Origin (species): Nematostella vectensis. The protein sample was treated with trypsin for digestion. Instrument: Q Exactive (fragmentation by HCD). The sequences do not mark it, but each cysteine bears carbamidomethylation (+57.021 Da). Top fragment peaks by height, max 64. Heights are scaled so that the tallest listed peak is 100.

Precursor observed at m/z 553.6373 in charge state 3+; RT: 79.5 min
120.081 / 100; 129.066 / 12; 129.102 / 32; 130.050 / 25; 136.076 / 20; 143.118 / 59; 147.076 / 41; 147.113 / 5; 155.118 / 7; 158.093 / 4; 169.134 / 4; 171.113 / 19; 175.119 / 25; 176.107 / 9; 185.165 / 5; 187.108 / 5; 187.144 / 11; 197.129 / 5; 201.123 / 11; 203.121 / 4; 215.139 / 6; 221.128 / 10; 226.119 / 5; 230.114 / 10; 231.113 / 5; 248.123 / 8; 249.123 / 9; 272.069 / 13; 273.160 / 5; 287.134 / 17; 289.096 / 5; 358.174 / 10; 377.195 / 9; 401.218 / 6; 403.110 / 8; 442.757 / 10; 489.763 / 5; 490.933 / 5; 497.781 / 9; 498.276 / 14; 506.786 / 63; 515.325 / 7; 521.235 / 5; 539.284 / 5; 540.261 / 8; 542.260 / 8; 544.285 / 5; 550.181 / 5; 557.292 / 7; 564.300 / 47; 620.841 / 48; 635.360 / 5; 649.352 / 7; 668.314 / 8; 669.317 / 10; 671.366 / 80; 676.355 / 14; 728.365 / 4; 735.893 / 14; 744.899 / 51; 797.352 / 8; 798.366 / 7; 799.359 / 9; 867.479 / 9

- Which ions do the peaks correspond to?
  immonium F (120.08), a2 (143.12), y1-NH3 (158.09), b2 (171.11), y1 (175.12), int TI-CO (187.14), int TI-H2O (197.13), int TI (215.14), int FT-CO (221.13), int QP (226.12), int FT-H2O (231.11), int FT (249.12), int NTA (287.13), b4-H2O (401.22), y8 2+ (442.76), y9-H2O 2+ (497.78), y9-NH3 2+ (498.28), y9 2+ (506.79), y10 2+ (564.30), y11 2+ (620.84), y12 2+ (671.37), y13-H2O 2+ (735.89), y13 2+ (744.90), y8-NH3 (867.48)

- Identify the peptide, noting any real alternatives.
  GLFTIDQPLRGNTAR
Match confidence: very strong

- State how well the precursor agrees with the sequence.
  Error in ppm: 0.0 (calculated m/z 553.6373).

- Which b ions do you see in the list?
  b2.

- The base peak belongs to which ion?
  The m/z 120.081 peak is immonium F, meaning the immonium ion of phenylalanine.

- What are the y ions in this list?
  y1, y8, y9, y10, y11, y12 and y13.